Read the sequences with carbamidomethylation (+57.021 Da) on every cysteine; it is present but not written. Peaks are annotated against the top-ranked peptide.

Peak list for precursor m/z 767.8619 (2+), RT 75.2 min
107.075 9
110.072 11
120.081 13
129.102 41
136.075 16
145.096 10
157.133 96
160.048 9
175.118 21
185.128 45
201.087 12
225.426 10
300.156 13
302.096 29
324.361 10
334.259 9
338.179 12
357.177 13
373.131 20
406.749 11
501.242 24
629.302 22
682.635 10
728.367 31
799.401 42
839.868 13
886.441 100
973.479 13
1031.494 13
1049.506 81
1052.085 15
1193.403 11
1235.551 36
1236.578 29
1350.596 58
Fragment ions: 175.12 = y1 +R; 338.18 = y2 +Y; 501.24 = y3 +Y; 629.30 = y4 +Q; 728.37 = y5 +V; 799.40 = y6 +A; 886.44 = y7 +S; 1049.51 = y8 +Y; 1235.55 = y10 +GE; 1350.60 = y11 +N[Deamidated]; 185.13 = b2 +AI; 300.16 = b3 +N[Deamidated]; 357.18 = b4 +G; 1031.49 = y8-H2O; 157.13 = a2; 302.10 = internal-N[Deamidated]GE; 136.08 = immonium Y
Possible sequences:
  AIN[Deamidated]GEYSAVQYYR	99%
Matched intensity: 72%
Bonds covered: 11 of 12
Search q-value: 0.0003
Protein: Electron carrier protein (BATR1942_02915, A0ABN3Z7X8)
Residues: 25-37
Order taken from the database: A1-I2

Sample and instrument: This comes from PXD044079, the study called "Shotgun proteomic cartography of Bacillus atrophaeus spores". Sample species: Bacillus atrophaeus ATCC 9372. Experimental condition: strain: ATCC 9372; material: spores; extract: SDS-PAGE single band, trypsin digest. The digesting enzyme was trypsin. The spectra were recorded on Q Exactive HF.